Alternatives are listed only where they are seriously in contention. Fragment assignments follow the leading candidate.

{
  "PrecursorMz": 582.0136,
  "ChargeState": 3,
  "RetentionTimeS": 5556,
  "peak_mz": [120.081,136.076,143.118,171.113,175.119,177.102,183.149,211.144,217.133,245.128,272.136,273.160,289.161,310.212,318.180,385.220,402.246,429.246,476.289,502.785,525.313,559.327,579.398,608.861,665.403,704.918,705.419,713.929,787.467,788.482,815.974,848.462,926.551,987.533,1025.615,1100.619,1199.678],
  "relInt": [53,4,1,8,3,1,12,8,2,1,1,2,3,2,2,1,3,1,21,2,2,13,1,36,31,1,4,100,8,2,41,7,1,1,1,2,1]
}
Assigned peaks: 175.119 [y1] | 289.161 [y3] | 402.246 [y4] | 848.462 [y8] | 502.785 [y9++] | 559.327 [y10++] | 608.861 [y11++] | 665.403 [y12++] | 713.929 [y13++] | 476.289 [y13+++] | 787.467 [y14++] | 525.313 [y14+++] | 815.974 [y15++] | 171.113 [b2] | 318.180 [b3] | 272.136 [y3-NH3] | 385.220 [y4-NH3] | 987.533 [y9-NH3] | 1100.619 [y10-NH3] | 1199.678 [y11-NH3] | 704.918 [y13-H2O++] | 705.419 [y13-NH3++] | 143.118 [a2] | 183.149 [internal PL-CO] | 211.144 [internal PL] | 217.133 [internal FP-CO] | 245.128 [internal FP] | 310.212 [internal PLV] | 579.398 [internal PLVIR] | 120.081 [imm. F] | 136.076 [imm. Y]
Top hit: IGFPLVIRPSYVLGGR
Confidence in the match: 99%
Molecular formula: C83H134N22O19
Error: -0.3 ppm
Explained intensity: 98%
Taxon: Paracoccus denitrificans
Measured neutral mass: 1743.019 Da

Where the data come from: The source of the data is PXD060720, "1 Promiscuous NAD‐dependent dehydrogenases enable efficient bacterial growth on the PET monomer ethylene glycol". organism=Paracoccus denitrificans SD1. Sample details: material: cells. The peptides come from proteins digested with trypsin. The instrument in this experiment was Orbitrap Exploris 480; ions were fragmented by HCD.